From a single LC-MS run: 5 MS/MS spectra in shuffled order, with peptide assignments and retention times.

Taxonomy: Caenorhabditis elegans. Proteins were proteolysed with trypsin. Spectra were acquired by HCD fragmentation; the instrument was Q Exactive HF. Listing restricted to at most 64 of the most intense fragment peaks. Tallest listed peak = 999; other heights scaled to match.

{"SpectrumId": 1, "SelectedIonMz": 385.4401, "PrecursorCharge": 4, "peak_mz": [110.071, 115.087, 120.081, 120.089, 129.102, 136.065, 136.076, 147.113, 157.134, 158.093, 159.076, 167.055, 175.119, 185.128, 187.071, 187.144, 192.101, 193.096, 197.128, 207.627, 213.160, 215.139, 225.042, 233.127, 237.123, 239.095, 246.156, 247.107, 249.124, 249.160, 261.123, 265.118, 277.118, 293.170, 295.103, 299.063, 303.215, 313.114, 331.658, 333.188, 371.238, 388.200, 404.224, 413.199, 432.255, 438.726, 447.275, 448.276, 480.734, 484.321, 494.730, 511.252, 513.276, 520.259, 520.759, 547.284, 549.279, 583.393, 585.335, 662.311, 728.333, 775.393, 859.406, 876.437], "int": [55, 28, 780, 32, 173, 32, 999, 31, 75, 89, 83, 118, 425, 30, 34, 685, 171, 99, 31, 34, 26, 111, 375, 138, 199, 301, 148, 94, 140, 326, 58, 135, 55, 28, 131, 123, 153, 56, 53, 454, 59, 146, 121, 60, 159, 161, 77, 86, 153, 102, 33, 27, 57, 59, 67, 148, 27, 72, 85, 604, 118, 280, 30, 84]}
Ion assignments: 175.119 is y1 | 246.156 is y2 | 333.188 is y3 | 404.224 is y4 | 277.118 is b2 | 728.333 is b6 | 413.199 is b7 2+ | 494.730 is b8 2+ | 158.093 is y1-NH3 | 249.124 is a2 | 110.071 is imm(H) | 120.081 is imm(F) | 136.076 is imm(Y)
Plausible peptides:
1. FEKEGHPYFASAR	0.99
Eluted at 67.2 min

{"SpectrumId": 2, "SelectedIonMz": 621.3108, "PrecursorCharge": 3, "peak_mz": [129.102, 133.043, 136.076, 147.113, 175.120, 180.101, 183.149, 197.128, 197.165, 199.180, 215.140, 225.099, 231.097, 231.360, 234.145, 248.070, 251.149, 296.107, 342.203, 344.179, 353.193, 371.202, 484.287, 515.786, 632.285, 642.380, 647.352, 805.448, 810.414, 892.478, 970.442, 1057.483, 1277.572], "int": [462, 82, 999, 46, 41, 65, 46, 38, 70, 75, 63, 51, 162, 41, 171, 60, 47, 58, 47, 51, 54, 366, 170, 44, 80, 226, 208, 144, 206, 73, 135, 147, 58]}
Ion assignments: 147.113 is y1 | 234.145 is y2 | 371.202 is y3 | 484.287 is y4 | 647.352 is y5 | 810.414 is y6 | 970.442 is y7 | 1057.483 is y8 | 1277.572 is y10 | 642.380 is b6 | 805.448 is b7 | 892.478 is b8 | 129.102 is y1-H2O | 353.193 is y3-H2O | 197.128 is IT-H2O internal | 215.140 is IT internal | 225.099 is HS internal | 231.097 is TE internal | 248.070 is SC[+57.0215] internal | 251.149 is IH internal | 133.043 is imm(C(cam)) | 136.076 is imm(Y)
Plausible peptides:
1. KITEIGYSC[+57.0215]YYIHSK	0.99
Eluted at 88.7 min

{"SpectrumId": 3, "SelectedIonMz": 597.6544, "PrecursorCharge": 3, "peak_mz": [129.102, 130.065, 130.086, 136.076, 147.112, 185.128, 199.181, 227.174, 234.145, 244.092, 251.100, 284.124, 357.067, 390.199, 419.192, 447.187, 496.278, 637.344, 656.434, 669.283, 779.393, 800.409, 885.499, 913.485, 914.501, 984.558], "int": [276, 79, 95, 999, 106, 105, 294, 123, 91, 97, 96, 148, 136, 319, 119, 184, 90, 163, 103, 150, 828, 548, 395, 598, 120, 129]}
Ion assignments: 147.112 is y1 | 234.145 is y2 | 496.278 is y4 | 779.393 is y7 | 390.199 is y7 2+ | 637.344 is b5 | 800.409 is b6 | 913.485 is b7 | 129.102 is y1-H2O | 130.086 is y1-NH3 | 885.499 is a7 | 284.124 is PAD internal | 447.187 is PADY internal | 136.076 is imm(Y)
Plausible peptides:
1. RYIFGYLVPADYVSK	0.99
Eluted at 122.9 min

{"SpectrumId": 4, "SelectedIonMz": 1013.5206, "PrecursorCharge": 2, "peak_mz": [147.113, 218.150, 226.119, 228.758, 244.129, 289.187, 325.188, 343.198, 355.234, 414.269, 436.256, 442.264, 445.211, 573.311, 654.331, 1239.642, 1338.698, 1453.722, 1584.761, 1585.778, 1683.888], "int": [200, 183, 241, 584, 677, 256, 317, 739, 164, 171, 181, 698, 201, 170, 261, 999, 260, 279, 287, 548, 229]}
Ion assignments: 147.113 is y1 | 218.150 is y2 | 289.187 is y3 | 436.256 is y4 | 654.331 is y6 | 1239.642 is y13 | 1338.698 is y14 | 1453.722 is y15 | 1584.761 is y16 | 244.129 is b2 | 343.198 is b3 | 442.264 is b4 | 573.311 is b5 | 226.119 is b2-H2O | 325.188 is b3-H2O | 414.269 is a4 | 445.211 is VVMD internal
Plausible peptides:
1. DKVVMDVGSGTGILSMFAAK	0.99
Eluted at 134.9 min

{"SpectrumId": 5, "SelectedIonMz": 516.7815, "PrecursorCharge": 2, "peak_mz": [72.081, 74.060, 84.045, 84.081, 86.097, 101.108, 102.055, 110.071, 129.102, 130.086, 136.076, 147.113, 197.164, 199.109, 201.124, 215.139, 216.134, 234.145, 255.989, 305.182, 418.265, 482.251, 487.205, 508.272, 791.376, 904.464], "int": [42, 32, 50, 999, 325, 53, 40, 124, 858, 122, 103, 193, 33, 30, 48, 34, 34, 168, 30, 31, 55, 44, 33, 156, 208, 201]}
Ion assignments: 147.113 is y1 | 234.145 is y2 | 305.182 is y3 | 418.265 is y4 | 791.376 is y7 | 904.464 is y8 | 129.102 is y1-H2O | 130.086 is y1-NH3 | 216.134 is y2-H2O | 201.124 is y4-NH3 2+ | 101.108 is a1 | 508.272 is prec-NH3 2+ | 487.205 is LEED internal | 84.045 is imm(E-H2O) | 84.081 is imm(K-NH3) | 86.097 is imm(L/I) | 102.055 is imm(E)
Plausible peptides:
1. KLEEDLASK	0.99
Eluted at 62.1 min